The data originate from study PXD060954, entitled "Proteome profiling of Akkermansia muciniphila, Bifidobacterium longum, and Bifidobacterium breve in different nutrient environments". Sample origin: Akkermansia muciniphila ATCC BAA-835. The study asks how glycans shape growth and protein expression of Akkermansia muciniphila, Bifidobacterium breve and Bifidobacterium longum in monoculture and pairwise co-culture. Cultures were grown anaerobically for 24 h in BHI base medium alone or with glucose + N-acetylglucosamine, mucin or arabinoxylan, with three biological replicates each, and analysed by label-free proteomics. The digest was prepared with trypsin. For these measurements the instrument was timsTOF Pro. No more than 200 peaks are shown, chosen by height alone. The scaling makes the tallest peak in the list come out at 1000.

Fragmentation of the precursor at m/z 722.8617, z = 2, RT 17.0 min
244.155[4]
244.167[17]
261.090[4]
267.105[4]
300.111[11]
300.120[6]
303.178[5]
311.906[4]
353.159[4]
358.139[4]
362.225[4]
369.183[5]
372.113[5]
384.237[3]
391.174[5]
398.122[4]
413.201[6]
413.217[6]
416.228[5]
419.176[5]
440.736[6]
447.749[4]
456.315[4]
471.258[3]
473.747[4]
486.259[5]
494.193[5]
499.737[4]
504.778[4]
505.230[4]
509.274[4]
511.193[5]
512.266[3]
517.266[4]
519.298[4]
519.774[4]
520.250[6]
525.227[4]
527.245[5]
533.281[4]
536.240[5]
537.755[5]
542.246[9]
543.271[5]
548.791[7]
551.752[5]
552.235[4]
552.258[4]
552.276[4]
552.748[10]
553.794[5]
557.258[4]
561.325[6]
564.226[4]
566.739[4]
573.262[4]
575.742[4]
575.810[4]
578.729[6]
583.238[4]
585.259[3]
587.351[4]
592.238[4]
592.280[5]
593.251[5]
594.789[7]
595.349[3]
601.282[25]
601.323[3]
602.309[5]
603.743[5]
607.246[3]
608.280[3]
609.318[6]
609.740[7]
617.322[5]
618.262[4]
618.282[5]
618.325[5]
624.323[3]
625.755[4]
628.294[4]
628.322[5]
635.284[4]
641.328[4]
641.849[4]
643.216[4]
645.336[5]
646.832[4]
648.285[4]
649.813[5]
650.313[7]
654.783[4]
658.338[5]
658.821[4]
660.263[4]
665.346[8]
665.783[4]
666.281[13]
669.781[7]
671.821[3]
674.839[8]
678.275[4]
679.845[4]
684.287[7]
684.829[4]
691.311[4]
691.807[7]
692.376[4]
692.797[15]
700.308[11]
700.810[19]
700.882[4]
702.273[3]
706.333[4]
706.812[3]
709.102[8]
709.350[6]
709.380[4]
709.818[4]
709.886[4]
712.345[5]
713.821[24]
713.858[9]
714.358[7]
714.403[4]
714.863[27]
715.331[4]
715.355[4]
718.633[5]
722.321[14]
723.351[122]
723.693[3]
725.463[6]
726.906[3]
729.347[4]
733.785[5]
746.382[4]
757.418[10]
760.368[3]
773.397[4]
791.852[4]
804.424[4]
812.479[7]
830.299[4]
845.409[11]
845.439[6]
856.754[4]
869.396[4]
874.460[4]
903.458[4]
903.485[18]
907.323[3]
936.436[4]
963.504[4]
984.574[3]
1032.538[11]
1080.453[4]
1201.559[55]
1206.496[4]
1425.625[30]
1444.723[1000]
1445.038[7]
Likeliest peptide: PDSLEFRPC(cam)VPK - fairly confident, 90%
Modified residues: carbamidomethylation on C9
Elemental formula: C64H101N17O19S
Cleavages seen: 7 of 11
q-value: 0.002
Measured neutral mass: 1443.709 Da
Termini: one end was not made by the enzyme
Order not shown by the fragments: P1-S3, F6-R7, P8-C9
Fragment matches:
244.167	y2
903.485	y7
1032.538	y8
300.120	b3
413.201	b4
542.246	b5
845.409	b7
551.752	b9(2+)
1201.559	b10
601.282	b10(2+)
649.813	b11(2+)
592.280	b10-H2O(2+)
713.858	p-H2O(2+)
1444.723	p
552.258	b9(2+) isotope
650.313	b11(2+) isotope
714.358	p-H2O(2+) isotope